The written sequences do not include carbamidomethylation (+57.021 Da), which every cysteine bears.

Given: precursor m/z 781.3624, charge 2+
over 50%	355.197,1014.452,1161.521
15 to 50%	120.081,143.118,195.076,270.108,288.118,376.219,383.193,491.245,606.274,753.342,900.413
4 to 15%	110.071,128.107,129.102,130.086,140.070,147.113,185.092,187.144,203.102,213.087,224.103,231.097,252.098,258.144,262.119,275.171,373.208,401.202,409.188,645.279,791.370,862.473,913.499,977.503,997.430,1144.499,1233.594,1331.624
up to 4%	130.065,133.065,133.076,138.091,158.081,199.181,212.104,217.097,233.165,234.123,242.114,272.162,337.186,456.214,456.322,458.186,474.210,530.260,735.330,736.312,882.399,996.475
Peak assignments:
mz,ion
147.113,y1 +K
275.171,y2 +Q
376.219,y3 +T
491.245,y4 +D
606.274,y5 +D
753.342,y6 +F
900.413,y7 +F
1014.452,y8 +N
1161.521,y9 +F
1331.624,y11 +GI
231.097,b2 +ET
288.118,b3 +G
401.202,b4 +I
129.102,y1-18
130.086,y1-17
258.144,y2-17
735.330,y6-18
736.312,y6-17
882.399,y7-18
997.430,y8-17
1144.499,y9-17
213.087,b2-18
270.108,b3-18
383.193,b4-18
530.260,b5-18
791.370,b7-18
203.102,a2
373.208,a4
234.123,internal FN-28
262.119,internal FN
272.162,internal TGI
409.188,internal FNF
120.081,immonium F
Matches:
1. ETGIFNFFDDTQK - 99%
Chemical formula: C71H100N16O24; Bond coverage: 11 of 12; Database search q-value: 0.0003; Observed mass: 1560.710 Da; Residues whose order the peaks leave open: E1-T2

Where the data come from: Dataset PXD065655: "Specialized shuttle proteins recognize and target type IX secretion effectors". The origin of the sample is Flavobacterium johnsoniae. Sample details: strain: CJ1827 (streptomycin-resistant derivative of ATCC 17061); material: cell lysate; medium: Casitone Yeast Extract (CYE); extract: anti-GFP co-immunoprecipitation after DSSO cross-linking. The digesting enzyme was trypsin. Analysis was carried out on Q Exactive Plus. Fragment m/z values are singly charged equivalents where a charge could be assigned, and as recorded otherwise.